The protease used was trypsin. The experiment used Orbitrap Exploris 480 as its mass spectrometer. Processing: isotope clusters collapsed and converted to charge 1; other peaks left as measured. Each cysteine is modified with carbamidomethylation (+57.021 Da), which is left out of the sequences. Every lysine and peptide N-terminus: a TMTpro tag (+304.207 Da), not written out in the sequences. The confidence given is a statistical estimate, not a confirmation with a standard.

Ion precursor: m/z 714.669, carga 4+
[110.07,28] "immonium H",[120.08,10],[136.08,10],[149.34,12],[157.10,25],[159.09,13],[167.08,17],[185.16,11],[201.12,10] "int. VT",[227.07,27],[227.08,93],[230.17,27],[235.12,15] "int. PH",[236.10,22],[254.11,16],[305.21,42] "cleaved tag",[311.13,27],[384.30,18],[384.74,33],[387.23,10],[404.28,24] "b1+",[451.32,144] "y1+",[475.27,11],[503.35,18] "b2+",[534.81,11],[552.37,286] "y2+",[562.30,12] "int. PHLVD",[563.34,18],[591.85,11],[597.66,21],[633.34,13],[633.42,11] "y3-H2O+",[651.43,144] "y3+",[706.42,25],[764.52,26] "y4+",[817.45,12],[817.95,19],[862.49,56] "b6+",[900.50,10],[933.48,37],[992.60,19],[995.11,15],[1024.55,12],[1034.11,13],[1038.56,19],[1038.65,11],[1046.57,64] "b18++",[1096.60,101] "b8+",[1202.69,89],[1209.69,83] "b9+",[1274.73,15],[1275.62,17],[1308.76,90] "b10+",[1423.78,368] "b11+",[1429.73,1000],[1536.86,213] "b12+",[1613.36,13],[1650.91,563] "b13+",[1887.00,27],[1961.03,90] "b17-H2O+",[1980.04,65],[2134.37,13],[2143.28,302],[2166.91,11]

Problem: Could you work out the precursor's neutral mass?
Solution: 2854.647 Da, where the mass equals 4 times (m/z − 1.00728).

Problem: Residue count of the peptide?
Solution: It contains 22 residues.

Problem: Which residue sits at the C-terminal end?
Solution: The residue is lysine (K).

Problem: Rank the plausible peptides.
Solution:
- VVSNSAPHLVDINPSSGLLVTK 0.99

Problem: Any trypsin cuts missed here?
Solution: Missed sites: 0.

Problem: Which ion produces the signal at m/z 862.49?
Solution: That peak, m/z 862.49, is b6+: the first 6 residues (VVSNSA), charge 1+.

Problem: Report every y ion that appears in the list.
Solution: y1, y2, y3 and y4.

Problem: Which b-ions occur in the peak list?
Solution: b1, b2, b6, b8, b9, b10, b11, b12, b13 and b18.